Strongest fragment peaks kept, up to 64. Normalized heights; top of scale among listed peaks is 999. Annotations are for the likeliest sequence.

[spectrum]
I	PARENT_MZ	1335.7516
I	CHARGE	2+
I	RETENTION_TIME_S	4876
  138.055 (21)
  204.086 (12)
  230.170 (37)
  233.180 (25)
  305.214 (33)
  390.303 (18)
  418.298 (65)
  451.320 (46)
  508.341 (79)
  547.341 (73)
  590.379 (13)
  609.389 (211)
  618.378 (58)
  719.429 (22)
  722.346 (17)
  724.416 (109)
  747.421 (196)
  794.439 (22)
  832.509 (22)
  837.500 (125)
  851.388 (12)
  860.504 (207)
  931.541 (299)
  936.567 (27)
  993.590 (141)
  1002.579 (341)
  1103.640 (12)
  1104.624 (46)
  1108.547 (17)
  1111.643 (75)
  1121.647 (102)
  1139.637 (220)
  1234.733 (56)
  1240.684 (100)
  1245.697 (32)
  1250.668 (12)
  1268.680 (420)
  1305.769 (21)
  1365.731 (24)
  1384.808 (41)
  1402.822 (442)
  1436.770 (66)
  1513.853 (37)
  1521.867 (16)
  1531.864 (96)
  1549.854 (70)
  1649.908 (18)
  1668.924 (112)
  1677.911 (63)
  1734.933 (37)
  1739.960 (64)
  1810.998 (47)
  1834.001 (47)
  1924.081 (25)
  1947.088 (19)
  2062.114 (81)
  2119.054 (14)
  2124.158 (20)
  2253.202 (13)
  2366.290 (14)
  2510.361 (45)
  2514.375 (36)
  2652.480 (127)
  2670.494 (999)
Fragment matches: 305.214 -> whole tag; 390.303 -> a(1); 418.298 -> b(1); 451.320 -> y(1); 508.341 -> y(2); 547.341 -> b(2); 590.379 -> a(3); 609.389 -> y(3); 618.378 -> b(3); 719.429 -> a(4); 724.416 -> y(4); 747.421 -> b(4); 832.509 -> a(5); 837.500 -> y(5); 860.504 -> b(5); 931.541 -> b(6); 936.567 -> y(6); 993.590 -> y(7); 1002.579 -> b(7); 1103.640 -> y(8)-H2O; 1104.624 -> y(8)-NH3; 1111.643 -> a(8); 1121.647 -> y(8); 1139.637 -> b(8); 1234.733 -> y(9); 1240.684 -> a(9); 1250.668 -> b(9)-H2O; 1268.680 -> b(9); 1305.769 -> y(10); 1365.731 -> b(10); 1384.808 -> y(11)-H2O; 1402.822 -> y(11); 1436.770 -> b(11); 1513.853 -> y(12)-H2O; 1521.867 -> a(12); 1531.864 -> y(12); 1549.854 -> b(12); 1649.908 -> a(13); 1668.924 -> y(13); 1677.911 -> b(13); 1734.933 -> b(14); 1739.960 -> y(14); 1810.998 -> y(15); 1834.001 -> b(15); 1924.081 -> y(16); 1947.088 -> b(16); 2062.114 -> b(17); 2124.158 -> y(18); 2253.202 -> y(19); 2670.494 -> precursor
Top hit: [TMTpro]-LEAELAAHEPAIQGVLDTGK[TMTpro] (very high)
Calculated monoisotopic mass: 2669.4885 Da
Cleavages seen: 19 of 19
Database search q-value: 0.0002
Measured neutral mass: 2669.489 Da
Residues whose order the peaks leave open: none

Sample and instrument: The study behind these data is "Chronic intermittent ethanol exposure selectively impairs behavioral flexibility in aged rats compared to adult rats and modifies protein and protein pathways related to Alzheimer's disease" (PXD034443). The sample was prepared from Rattus norvegicus. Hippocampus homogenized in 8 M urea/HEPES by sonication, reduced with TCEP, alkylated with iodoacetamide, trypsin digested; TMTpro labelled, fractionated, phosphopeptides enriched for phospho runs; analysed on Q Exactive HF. Conditions of this sample: material: hippocampus; time: aged (70 weeks old at start); tmt mix: ethanol gavage and water gavage rats; fraction: 21. Proteins were digested with trypsin. The experiment used Q Exactive HF as its mass spectrometer.